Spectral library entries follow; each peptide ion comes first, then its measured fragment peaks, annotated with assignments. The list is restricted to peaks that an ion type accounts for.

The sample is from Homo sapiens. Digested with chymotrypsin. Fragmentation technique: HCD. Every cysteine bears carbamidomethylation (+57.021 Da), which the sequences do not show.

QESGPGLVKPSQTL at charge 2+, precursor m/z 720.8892
212.103: 26 int(GPG)
230.113: 64 a2
233.149: 35 y2
240.098: 27 b2-H2O
241.082: 22 b2-NH3
258.108: 55 b2
328.114: 18 b3-NH3
367.234: 17 int(PGLV)
384.151: 25 b4-H2O
539.209: 72 b6-NH3
545.293: 61 y5
651.309: 24 b7-H2O
652.293: 22 b7-NH3
655.340: 20 b13++
673.388: 88 y6
711.883: 100 precursor-H2O++
750.378: 35 b8-H2O
751.363: 24 b8-NH3
772.455: 52 y7
878.473: 23 b9-H2O
942.560: 26 y9
1039.614: 72 y10
1096.634: 29 y11
1183.666: 80 y12
1191.602: 19 b12-NH3
Est. probability: 99%

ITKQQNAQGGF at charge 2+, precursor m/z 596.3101
120.081: 43 imm(F)
166.086: 100 y1
186.087: 10 int(NA)
187.144: 43 a2
200.103: 11 int(AQ)
215.139: 24 b2
223.108: 43 y2
230.150: 10 int(TK)
280.129: 18 y3
314.146: 14 int(QNA)
390.178: 14 y4-H2O
408.188: 13 y4
471.293: 16 b4
599.351: 9 b5
713.394: 9 b6
784.431: 14 b7
895.465: 9 b8-NH3
912.490: 13 b8
960.453: 10 y9-NH3
977.479: 35 y9
1078.527: 22 y10
Est. probability: 99%

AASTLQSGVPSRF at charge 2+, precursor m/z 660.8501
143.081: 16 b2
166.086: 5 y1
212.103: 5 b3-H2O
230.113: 7 b3
341.182: 6 int(SGVP)
430.230: 6 int(STLQ)
489.246: 8 y4-NH3
506.272: 100 y4
605.340: 8 y5
749.395: 11 y7
877.453: 14 y8
1091.585: 8 y10
1178.616: 11 y11
Est. probability: 99%